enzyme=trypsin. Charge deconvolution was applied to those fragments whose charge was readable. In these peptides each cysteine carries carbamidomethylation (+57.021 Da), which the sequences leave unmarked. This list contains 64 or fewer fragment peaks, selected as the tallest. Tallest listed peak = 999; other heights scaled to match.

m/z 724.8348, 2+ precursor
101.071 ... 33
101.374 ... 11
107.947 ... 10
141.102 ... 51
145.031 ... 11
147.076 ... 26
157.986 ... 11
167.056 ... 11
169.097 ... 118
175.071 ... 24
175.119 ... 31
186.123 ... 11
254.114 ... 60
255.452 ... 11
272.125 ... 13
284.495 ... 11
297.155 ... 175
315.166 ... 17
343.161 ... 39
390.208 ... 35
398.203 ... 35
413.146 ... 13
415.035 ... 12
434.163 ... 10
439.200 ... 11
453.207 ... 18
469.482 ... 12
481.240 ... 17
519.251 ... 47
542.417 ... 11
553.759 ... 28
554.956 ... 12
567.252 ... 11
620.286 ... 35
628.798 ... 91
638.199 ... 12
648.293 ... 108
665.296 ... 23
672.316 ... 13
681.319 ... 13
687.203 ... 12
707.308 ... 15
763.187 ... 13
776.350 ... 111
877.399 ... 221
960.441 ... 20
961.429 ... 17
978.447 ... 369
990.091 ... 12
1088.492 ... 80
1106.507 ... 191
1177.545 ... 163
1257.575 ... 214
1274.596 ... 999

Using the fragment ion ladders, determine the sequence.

The precursor ion at m/z 724.8348 carries charge 2+, so its neutral mass is 1447.655 Da.

Take water plus a proton (19.018) as the start and read the y series from the C-terminus:
y1 175.119: +156.101 = R
y3 390.208: +215.089 = tentatively N + T, or Q + S, order unknown
y4 519.251: +129.043 = E
y5 648.293: +129.042 = E
y6 776.350: +128.057 = Q
y7 877.399: +101.049 = T
y8 978.447: +101.048 = T
y9 1106.507: +128.060 = Q
y10 1177.545: +71.038 = A
y11 1274.596: +97.051 = P
Last y -> MH+ (whole peptide): 174.07 = tentatively S + S

The b series is read from the N-terminus and starts from a proton (1.007):
b2 175.071: +174.064 = tentatively S + S
b3 272.125: +97.054 = P
b4 343.161: +71.036 = A

What the steps support is (174.064 Da)PAQTTQEE(215.089 Da)R; they leave the rest open.

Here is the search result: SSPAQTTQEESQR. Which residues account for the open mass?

- SS: calculated 174.064, observed 174.064
- SQ: calculated 215.091, observed 215.089
The whole peptide comes to 1447.654 Da, against 1447.655 measured.

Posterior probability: 0.99
Peak assignments: imm(Q) = 101.07; int PA-CO = 141.10; a2 = 147.08; int PA = 169.10; b2 = 175.07; y1 = 175.12; b3-H2O = 254.11; b3 = 272.13; int PAQ = 297.16; a4 = 315.17; b4 = 343.16; y3 = 390.21; int PAQT = 398.20; y7^2 = 439.20; b5-H2O = 453.21; y4 = 519.25; y9^2 = 553.76; y11-H2O^2 = 628.80; y5 = 648.29; y12-H2O^2 = 672.32; y12^2 = 681.32; y6 = 776.35; y7 = 877.40; y8-H2O = 960.44; y8-NH3 = 961.43; y8 = 978.45; y9-H2O = 1088.49; y9 = 1106.51; y10 = 1177.55; y11-NH3 = 1257.58; y11 = 1274.60